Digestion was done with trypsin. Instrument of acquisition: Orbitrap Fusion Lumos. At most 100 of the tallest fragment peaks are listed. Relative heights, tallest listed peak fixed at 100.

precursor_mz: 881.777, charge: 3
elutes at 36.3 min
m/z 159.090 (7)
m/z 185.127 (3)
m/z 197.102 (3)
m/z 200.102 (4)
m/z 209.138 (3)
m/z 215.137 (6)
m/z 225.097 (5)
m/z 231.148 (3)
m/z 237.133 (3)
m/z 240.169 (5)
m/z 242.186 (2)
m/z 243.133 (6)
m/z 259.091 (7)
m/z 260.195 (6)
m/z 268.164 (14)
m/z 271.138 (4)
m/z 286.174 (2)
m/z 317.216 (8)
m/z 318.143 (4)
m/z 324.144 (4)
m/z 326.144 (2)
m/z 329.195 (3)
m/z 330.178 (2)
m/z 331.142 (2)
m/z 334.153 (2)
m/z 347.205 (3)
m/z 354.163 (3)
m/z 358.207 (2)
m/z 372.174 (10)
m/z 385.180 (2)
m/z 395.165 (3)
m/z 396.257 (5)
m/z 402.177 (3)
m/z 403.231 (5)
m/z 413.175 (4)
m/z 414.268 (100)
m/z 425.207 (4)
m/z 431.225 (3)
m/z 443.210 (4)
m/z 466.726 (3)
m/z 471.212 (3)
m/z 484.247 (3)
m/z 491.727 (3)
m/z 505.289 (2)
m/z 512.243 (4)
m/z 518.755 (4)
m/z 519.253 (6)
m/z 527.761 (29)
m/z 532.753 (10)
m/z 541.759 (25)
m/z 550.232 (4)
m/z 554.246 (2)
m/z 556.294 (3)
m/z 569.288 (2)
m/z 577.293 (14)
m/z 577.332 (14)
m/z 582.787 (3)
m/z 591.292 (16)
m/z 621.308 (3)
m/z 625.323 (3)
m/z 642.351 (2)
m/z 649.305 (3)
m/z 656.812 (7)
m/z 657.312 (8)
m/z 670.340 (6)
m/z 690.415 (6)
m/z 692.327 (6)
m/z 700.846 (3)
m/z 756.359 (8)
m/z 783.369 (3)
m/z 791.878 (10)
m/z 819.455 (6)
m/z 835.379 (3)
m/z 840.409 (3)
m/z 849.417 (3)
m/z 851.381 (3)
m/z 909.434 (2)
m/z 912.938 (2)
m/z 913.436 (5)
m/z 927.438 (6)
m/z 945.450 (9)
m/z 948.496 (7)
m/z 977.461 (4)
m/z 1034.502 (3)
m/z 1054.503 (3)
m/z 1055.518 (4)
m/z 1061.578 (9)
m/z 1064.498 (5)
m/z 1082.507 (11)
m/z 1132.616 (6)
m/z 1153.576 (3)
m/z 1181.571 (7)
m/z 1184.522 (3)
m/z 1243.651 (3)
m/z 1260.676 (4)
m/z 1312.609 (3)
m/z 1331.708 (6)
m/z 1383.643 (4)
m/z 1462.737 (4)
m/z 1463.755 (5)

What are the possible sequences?
KAFWHSTSHVMAQALEELYPGIK, near certain

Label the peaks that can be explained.
159.090 Imm-W, 185.127 int. AL, 197.102 int. HS-28, 200.102 int. AQ, 209.138 int. HV-28, 215.137 int. LE-28, 225.097 int. HS, 237.133 int. HV, 242.186 y2-18, 243.133 int. LE, 259.091 int. EE, 260.195 y2, 268.164 int. PGI, 271.138 int. AQA, 317.216 y3, 318.143 int. YPG, 324.144 int. WH, 326.144 int. HST, 329.195 b3-18, 330.178 b3-17, 331.142 int. MAQ, 334.153 int. FW, 347.205 b3, 354.163 int. LEE-18, 372.174 int. LEE, 396.257 y4-18, 402.177 int. MAQA, 413.175 int. HSTS, 414.268 y4, 431.225 int. LYPG, 443.210 int. ALEE, 471.212 int. FWH, 532.753 b9-18^2+, 541.759 b9^2+, 577.332 y5, 591.292 b10^2+, 642.351 a5, 656.812 b11^2+, 657.312 b11^2+ isotope, 670.340 b5, 690.415 y6, 692.327 b12^2+, 756.359 b13^2+, 783.369 b14-17^2+, 791.878 b14^2+, 819.455 y7, 840.409 b7-18, 912.938 b16^2+, 927.438 b8-18, 945.450 b8, 948.496 y8, 977.461 b17^2+, 1061.578 y9, 1064.498 b9-18, 1082.507 b9, 1132.616 y10, 1153.576 a10, 1181.571 b10, 1243.651 y11-17, 1260.676 y11, 1312.609 b11, 1331.708 y12, 1383.643 b12, 1462.737 y13

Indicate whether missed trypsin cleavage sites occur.
1, namely after K1.